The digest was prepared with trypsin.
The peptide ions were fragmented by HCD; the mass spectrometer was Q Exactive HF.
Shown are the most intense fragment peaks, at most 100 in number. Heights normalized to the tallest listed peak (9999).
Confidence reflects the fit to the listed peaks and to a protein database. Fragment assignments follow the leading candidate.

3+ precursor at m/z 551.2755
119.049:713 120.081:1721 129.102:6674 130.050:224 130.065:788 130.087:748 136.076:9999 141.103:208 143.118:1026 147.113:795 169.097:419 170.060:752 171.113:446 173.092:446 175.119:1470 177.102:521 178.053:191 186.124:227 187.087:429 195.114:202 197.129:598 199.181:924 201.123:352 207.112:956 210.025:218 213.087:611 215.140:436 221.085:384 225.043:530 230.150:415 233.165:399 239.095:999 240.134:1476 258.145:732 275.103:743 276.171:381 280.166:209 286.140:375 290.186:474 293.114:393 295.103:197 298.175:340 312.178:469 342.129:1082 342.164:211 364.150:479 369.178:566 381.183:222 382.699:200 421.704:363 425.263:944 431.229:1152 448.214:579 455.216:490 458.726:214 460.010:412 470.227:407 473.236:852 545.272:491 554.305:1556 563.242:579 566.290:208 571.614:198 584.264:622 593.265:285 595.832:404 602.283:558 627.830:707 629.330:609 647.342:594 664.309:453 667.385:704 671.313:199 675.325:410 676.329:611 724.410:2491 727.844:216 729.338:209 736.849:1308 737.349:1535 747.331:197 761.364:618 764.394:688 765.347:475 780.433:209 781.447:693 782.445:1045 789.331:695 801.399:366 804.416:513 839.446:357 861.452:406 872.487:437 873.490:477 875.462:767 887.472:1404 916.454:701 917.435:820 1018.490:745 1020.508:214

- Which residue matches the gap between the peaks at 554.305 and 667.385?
  The difference is 113.080, which corresponds to leucine or isoleucine (L/I), residue mass 113.084.

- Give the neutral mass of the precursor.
  1650.805 Da [(m/z − 1.00728) × 3].

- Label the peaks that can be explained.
  175.12 -> y1; 312.18 -> y2; 425.26 -> y3; 554.31 -> y4; 667.39 -> y5; 724.41 -> y6; 887.47 -> y7; 765.35 -> b7; 747.33 -> b7-18; 737.35 -> a7; 545.27 -> precursor-18^3+; 136.08 -> immonium Y

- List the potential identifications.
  {"YDGKDSVYGLELHR": "confident, 99%"}

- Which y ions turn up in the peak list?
  y1, y2, y3, y4, y5, y6 and y7.